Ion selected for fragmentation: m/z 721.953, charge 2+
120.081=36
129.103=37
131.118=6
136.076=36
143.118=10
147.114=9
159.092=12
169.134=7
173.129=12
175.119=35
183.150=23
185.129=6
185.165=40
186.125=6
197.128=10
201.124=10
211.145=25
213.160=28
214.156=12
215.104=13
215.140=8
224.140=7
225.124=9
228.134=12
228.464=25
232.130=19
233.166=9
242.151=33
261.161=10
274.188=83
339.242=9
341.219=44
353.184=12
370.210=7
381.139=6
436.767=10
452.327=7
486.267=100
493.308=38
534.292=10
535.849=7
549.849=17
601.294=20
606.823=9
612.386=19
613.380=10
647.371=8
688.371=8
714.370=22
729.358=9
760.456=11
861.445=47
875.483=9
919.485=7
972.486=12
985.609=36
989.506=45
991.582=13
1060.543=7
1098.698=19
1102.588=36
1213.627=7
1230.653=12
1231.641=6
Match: IPLKPPPLELLNV
Assignment confidence: 90%
Other possibilities: none close
Chemical formula: C70H119N15O17 | Explained intensity: 17% | Protein: Nucleoporin NUP42 (NUP42, O15504) | Measured neutral mass: 1441.891 Da
Matched peaks: a2 (183.150), b2 (211.145), y2-NH3 (215.104), y2 (232.130), b4 (452.327), b9++ (493.308), b10++ (549.849), b9 (985.609), y9 (991.582), b10 (1098.698)

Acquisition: The sample was sourced from Homo sapiens. Experimental condition: strain: HEK-293T; material: nuclear extract; extract: mNeonGreen-Trap immunoprecipitation. Digest: trypsin. Instrument used: Orbitrap Exploris 480. Fragmentation used: HCD.